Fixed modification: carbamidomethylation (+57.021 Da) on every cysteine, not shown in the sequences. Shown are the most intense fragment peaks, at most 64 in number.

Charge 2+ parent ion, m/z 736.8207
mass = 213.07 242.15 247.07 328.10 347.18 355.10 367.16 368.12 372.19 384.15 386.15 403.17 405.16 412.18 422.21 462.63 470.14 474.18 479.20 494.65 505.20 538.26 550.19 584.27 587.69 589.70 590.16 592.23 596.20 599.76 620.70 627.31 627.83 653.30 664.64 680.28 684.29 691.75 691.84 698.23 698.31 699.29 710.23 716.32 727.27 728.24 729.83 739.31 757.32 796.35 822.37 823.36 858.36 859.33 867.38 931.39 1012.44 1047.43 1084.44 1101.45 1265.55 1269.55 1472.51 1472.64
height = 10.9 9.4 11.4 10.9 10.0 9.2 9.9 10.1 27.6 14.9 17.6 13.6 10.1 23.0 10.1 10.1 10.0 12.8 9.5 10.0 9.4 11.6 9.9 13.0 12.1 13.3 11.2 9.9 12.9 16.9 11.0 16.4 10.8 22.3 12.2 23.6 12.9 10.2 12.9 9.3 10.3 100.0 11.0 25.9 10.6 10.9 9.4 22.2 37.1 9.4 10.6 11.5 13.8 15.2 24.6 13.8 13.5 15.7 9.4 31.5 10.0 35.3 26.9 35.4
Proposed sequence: ELCPQETAGDPAAN - good, 90%
PTMs: only the fixed ones; Elemental formula: C59H93N17O25S; Matched intensity: 38%; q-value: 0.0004
Explained peaks:
699.29 → y8-17
757.32 → b6
1472.64 → precursor
1269.55 → b12
1101.45 → b10
372.19 → y4
716.32 → y8
739.31 → b6-18
386.15 → CPQ internal
858.36 → b7
403.17 → b3
584.27 → PQETAG internal
698.31 → y8-18
1084.44 → b10-17

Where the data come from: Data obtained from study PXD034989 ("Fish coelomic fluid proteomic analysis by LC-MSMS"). The peptides come from proteins digested with trypsin. Mass spectrometer used: timsTOF Pro.